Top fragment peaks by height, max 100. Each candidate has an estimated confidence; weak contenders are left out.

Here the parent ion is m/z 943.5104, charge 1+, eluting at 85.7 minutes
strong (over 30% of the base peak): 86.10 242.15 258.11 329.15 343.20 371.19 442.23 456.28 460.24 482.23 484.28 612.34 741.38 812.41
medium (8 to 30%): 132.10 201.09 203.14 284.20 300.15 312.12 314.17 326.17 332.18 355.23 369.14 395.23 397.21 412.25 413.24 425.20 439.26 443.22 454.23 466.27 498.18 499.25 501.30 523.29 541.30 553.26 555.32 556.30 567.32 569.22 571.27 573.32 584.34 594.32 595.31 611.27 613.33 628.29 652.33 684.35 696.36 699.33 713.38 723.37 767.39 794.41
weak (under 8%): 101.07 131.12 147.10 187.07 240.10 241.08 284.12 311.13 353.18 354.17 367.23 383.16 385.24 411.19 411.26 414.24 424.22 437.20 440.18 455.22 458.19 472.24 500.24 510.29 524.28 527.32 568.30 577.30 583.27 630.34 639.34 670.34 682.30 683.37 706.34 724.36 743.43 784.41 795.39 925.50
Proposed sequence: AEGLLQEAL (secure)
Calculated monoisotopic mass: 942.5022 Da
Share of listed intensity explained: 67%
Species: Homo sapiens
Order taken from the database: A1-E2
Fragment matches: 371.19 b4+, 258.11 b3+, 442.23 y4-H2O+, 484.28 b5+, 343.20 a4+, 612.34 b6+, 460.24 y4+, 741.38 b7+, 456.28 a5+, 242.15 int. LQ, 329.15 int. QEA, 86.10 immonium L/I, 812.41 b8+, 595.31 b6-NH3+, 573.32 y5+, 584.34 a6+, 203.14 y2+, 355.23 int. LLQ, 284.20 int. GLL, 723.37 b7-H2O+, 300.15 int. EGL, 413.24 int. EGLL, 594.32 b6-H2O+, 794.41 b8-H2O+, 713.38 a7+, 412.25 int. GLLQ, 201.09 b2+, 314.17 y3-H2O+, 466.27 b5-H2O+, 132.10 y1+, 555.32 y5-H2O+, 332.18 y3+, 556.30 y5-NH3+, 925.50 precursor-H2O+, 724.36 b7-NH3+, 311.13 int. QEA-H2O, 795.39 b8-NH3+, 353.18 b4-H2O+, 101.07 immonium Q, 187.07 int. EG, 743.43 y7+

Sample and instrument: The sample was sourced from Homo sapiens. Recorded for this sample: strain: HMy2.C1R transfected with HLA-B*40:02; material: B lymphoblastoid cells; extract: HLA class I-bound peptides (W6/32 immunoaffinity, acid elution). Prep note: protease digestion skipped. How were the spectra acquired? On Q Exactive, using HCD.